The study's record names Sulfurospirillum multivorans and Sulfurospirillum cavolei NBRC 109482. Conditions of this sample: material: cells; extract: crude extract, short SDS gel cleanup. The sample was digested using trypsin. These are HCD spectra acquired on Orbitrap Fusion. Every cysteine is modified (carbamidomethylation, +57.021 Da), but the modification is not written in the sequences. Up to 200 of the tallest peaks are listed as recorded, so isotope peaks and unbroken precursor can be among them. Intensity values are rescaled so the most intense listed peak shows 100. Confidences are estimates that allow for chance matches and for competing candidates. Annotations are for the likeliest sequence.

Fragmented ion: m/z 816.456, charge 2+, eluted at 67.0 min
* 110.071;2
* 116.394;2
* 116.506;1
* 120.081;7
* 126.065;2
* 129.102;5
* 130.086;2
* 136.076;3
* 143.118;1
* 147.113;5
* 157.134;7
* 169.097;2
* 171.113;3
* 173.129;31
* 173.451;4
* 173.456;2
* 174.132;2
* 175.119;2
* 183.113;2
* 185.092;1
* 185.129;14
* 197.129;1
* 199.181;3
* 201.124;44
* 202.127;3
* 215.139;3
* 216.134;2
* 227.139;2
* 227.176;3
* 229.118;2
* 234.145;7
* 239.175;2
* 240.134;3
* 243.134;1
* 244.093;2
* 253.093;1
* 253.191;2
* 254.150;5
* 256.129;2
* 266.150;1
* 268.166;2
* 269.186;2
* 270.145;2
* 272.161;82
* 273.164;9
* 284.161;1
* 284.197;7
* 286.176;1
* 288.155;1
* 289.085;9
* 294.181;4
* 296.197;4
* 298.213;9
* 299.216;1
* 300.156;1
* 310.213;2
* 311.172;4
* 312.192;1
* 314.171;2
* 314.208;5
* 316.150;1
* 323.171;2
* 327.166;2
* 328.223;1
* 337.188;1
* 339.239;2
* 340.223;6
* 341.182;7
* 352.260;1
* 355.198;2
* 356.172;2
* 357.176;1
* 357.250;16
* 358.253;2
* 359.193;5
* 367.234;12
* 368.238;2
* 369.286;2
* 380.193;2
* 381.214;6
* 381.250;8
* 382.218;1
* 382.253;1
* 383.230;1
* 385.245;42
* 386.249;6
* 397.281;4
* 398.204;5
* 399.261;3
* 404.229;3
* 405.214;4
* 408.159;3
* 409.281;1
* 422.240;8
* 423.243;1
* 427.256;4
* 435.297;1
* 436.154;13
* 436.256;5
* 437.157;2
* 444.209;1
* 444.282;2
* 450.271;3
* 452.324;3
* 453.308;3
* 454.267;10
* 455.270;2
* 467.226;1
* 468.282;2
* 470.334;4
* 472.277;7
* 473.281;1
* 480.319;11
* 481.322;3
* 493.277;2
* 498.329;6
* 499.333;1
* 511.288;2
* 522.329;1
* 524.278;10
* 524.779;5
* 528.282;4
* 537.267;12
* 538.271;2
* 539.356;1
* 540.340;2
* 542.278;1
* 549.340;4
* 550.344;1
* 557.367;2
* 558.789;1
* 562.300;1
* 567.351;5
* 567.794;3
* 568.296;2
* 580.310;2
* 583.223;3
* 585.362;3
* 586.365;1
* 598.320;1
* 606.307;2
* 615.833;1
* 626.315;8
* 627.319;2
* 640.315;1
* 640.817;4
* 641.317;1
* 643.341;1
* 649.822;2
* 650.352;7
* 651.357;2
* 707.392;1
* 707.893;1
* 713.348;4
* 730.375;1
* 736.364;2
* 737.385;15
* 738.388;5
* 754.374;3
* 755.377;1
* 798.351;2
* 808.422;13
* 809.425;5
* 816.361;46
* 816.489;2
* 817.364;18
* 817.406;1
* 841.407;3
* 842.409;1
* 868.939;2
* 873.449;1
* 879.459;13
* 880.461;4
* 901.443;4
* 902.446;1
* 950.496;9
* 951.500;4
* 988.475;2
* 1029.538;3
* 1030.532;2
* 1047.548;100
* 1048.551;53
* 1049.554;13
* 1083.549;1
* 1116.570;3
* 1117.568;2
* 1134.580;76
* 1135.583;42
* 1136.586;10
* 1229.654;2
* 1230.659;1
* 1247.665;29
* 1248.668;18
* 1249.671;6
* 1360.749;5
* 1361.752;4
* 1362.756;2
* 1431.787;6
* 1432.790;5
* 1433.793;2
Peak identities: y1 +K = 147.11, y2 +F = 294.18, y3 +Q = 422.24, y4 +D = 537.27, y5 +L = 650.35, y6 +S = 737.39, y7 +A = 808.42, y8 +A = 879.46, y9 +A = 950.50, y10 +P = 1047.55, y10++ = 524.28, y11 +S = 1134.58, y11++ = 567.79, y12 +L = 1247.67, y13 +L = 1360.75, y14 +A = 1431.79, b2 +TV = 201.12, b3 +A = 272.16, b4 +L = 385.25, b5 +L = 498.33, b6 +S = 585.36, y1-H2O = 129.10, y1-NH3 = 130.09, y3-H2O = 404.23, y3-NH3 = 405.21, y10-H2O = 1029.54, y11-H2O = 1116.57, y11-H2O++ = 558.79, y12-H2O = 1229.65, y14-H2O++ = 707.39, b2-H2O = 183.11, b3-H2O = 254.15, b4-H2O = 367.23, b5-H2O = 480.32, b6-H2O = 567.35, a2 = 173.13, a4 = 357.25, a5 = 470.33, a6 = 557.37, int VA-CO = 143.12, int AL-CO = 157.13, int PA = 169.10, int VA = 171.11, int SP = 185.09, int AL = 185.13, int LL-CO = 199.18, int LL = 227.18, int LD = 229.12, int PAA = 240.13, int DQ = 244.09, int SPA = 256.13, int VAL = 284.20, int LLS-H2O = 296.20, int ALL = 298.21, int PAAA = 311.17, int LLS = 314.21, int SLD = 316.15, int SPAA = 327.17, int LDQ = 357.18, int VALL = 397.28, int PAAAS = 398.20, int SLDQ = 444.21, int PAAASL = 511.29, imm. F = 120.08, a2 isotope = 174.13, b2 isotope = 202.13, b3 isotope = 273.16, int ALL isotope = 299.22, a4 isotope = 358.25, b4-H2O isotope = 368.24, b4 isotope = 386.25, y3 isotope = 423.24, b5-H2O isotope = 481.32, b5 isotope = 499.33, y10++ isotope = 524.78, y4 isotope = 538.27, y11++ isotope = 568.30, b6 isotope = 586.37, y5 isotope = 651.36, y14-H2O++ isotope = 707.89, y6 isotope = 738.39, y7 isotope = 809.43, y8 isotope = 880.46, y9 isotope = 951.50, y10 isotope = 1048.55, y10 2nd isotope = 1049.55, y11-H2O isotope = 1117.57, y11 isotope = 1135.58, y11 2nd isotope = 1136.59, y12-H2O isotope = 1230.66, y12 isotope = 1248.67, y12 2nd isotope = 1249.67, y13 isotope = 1361.75, y13 2nd isotope = 1362.76, y14 isotope = 1432.79, y14 2nd isotope = 1433.79
Best candidate: TVALLSPAAASLDQFK (prob. 99%)
Mods: none | Molecular formula: C74H122N18O23 | Calculated mass: 1630.8930 Da | Backbone bonds with an ion: 14 of 15 | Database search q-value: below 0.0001 | Species: Sulfurospirillum multivorans | Observed mass: 1630.897 Da | Order not fixed by the main ion series: T1-V2